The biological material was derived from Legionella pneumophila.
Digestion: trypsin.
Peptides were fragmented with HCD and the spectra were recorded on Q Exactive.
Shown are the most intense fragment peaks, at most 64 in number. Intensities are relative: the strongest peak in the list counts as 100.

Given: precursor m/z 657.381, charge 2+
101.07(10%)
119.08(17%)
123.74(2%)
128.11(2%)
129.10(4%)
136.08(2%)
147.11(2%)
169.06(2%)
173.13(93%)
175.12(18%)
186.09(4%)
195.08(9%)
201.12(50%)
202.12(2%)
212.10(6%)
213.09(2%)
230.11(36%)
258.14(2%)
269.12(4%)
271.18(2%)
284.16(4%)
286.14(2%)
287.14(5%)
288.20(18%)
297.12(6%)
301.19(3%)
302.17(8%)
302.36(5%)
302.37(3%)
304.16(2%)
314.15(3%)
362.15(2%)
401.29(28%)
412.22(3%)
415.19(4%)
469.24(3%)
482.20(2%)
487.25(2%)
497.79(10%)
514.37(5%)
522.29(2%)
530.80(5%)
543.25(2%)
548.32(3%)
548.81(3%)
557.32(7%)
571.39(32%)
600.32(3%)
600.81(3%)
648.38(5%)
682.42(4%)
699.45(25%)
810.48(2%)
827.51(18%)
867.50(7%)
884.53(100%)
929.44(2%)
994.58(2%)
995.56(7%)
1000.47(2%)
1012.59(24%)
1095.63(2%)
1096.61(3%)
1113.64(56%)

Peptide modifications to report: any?
No, nothing to report.

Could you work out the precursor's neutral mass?
1312.747 Da. Working: subtract the proton mass 1.00728 from the m/z, then multiply by 2.

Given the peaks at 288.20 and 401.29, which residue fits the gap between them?
Spacing 113.09 -> leucine or isoleucine (L/I), residue mass 113.08.

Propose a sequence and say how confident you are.
TVTQGQQGIILR [99%]

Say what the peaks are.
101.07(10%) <imm. Q>
119.08(17%) <none>
123.74(2%) <none>
128.11(2%) <none>
129.10(4%) <none>
136.08(2%) <none>
147.11(2%) <none>
169.06(2%) <none>
173.13(93%) <a2+>
175.12(18%) <y1+>
186.09(4%) <QG internal>
195.08(9%) <none>
201.12(50%) <b2+>
202.12(2%) <TQ-CO internal>
212.10(6%) <TQ-H2O internal>
213.09(2%) <none>
230.11(36%) <TQ internal>
258.14(2%) <none>
269.12(4%) <TQG-H2O internal>
271.18(2%) <y2-NH3+>
284.16(4%) <b3-H2O+>
286.14(2%) <none>
287.14(5%) <TQG internal>
288.20(18%) <y2+>
297.12(6%) <none>
301.19(3%) <none>
302.17(8%) <b3+>
302.36(5%) <none>
302.37(3%) <none>
304.16(2%) <none>
314.15(3%) <QGQ internal>
362.15(2%) <none>
401.29(28%) <y3+>
412.22(3%) <b4-H2O+>
415.19(4%) <TQGQ internal>
469.24(3%) <b5-H2O+>
482.20(2%) <none>
487.25(2%) <b5+>
497.79(10%) <none>
514.37(5%) <y4+>
522.29(2%) <none>
530.80(5%) <none>
543.25(2%) <none>
548.32(3%) <y10-H2O++>
548.81(3%) <y10-NH3++>
557.32(7%) <y10++>
571.39(32%) <y5+>
600.32(3%) <none>
600.81(3%) <none>
648.38(5%) <precursor-H2O++>
682.42(4%) <y6-NH3+>
699.45(25%) <y6+>
810.48(2%) <y7-NH3+>
827.51(18%) <y7+>
867.50(7%) <y8-NH3+>
884.53(100%) <y8+>
929.44(2%) <none>
994.58(2%) <none>
995.56(7%) <y9-NH3+>
1000.47(2%) <none>
1012.59(24%) <y9+>
1095.63(2%) <y10-H2O+>
1096.61(3%) <y10-NH3+>
1113.64(56%) <y10+>

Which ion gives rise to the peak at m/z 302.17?
Assignment for m/z 302.17: b3+, i.e. the first 3 residues (TVT), charge 1+.

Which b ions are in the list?
b2, b3 and b5.

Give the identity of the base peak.
m/z 884.53 is y8+: the last 8 residues (GQQGIILR), charge 1+.